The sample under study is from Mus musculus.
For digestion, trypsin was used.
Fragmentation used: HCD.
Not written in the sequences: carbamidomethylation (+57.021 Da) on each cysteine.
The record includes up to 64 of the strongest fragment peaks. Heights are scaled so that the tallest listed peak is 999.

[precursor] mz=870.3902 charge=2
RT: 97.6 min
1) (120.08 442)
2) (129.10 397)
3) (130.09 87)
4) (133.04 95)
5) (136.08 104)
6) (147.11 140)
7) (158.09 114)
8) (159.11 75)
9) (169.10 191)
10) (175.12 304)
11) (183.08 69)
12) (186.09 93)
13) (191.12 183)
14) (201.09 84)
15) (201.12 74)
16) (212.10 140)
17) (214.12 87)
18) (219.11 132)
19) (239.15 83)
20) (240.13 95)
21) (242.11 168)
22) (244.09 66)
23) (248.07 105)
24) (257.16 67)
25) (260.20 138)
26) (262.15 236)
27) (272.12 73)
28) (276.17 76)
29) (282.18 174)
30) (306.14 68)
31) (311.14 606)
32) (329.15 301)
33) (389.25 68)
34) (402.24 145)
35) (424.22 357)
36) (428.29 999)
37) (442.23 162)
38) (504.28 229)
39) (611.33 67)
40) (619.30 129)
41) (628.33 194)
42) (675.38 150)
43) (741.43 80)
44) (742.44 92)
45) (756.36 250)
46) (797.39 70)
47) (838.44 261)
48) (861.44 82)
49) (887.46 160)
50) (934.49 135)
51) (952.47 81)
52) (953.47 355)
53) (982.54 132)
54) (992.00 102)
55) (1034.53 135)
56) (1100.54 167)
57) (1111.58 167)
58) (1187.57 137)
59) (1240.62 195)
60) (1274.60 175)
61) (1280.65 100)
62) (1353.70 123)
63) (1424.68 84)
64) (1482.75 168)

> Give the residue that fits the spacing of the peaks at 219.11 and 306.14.
The observed gap, 87.03, agrees with the residue mass of serine (S), 87.03.

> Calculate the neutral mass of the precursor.
1738.766 Da, from (m/z − 1.00728) × 2.

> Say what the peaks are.
175.12 y(1) +R, 276.17 y(2) +T, 389.25 y(3) +L, 838.44 y(7), 953.47 y(8) +N(+0.98), 1100.54 y(9) +F, 1187.57 y(10) +S, 1274.60 y(11) +S, 219.11 b(2) +AF, 306.14 b(3) +S, 158.09 y(1)-NH3, 191.12 a(2), 120.08 Imm-F, 133.04 Imm-C(cam)

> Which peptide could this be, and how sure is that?
AFSCSSFN(+0.98)SNTFLTR
Estimated confidence: 98%
Other contenders: n/a